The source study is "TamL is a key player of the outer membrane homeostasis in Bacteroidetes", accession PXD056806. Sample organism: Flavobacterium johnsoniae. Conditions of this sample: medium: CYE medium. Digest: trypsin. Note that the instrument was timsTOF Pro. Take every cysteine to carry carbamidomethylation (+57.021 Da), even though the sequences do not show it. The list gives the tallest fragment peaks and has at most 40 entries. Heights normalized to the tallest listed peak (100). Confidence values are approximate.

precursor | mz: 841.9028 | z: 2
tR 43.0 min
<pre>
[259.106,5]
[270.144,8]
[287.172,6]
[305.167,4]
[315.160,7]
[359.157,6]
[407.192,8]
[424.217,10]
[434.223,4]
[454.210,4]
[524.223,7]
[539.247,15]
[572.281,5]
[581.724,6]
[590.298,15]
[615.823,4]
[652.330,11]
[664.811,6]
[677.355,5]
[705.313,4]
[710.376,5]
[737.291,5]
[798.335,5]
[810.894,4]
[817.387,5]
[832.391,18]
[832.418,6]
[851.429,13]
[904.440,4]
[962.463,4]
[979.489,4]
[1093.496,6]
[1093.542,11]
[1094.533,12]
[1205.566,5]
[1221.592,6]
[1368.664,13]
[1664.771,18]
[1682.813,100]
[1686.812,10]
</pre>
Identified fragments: a4 = 287.172; b4 = 315.160; y3-NH3 = 407.192; y3 = 424.217; y4 = 539.247; b6-H2O = 572.281; b6 = 590.298; y5 = 652.330; b8 = 832.391; y7 = 851.429; y8-NH3 = 962.463; y8 = 979.489; y9 = 1093.542; y10 = 1221.592; y11 = 1368.664; parent = 1682.813
Proposed sequence: TGGVFQNQAQIDNYK (confidence 0.90)
Modifications: none | Formula: C73H111N21O25 | Calculated monoisotopic mass: 1681.8060 Da | Matched intensity: 63% | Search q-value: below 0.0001 | Source protein: TonB-linked outer membrane protein, SusC/RagA family (SAMN05444388_10926, A0A1M5RVJ0) | Neutral mass: 1681.791 Da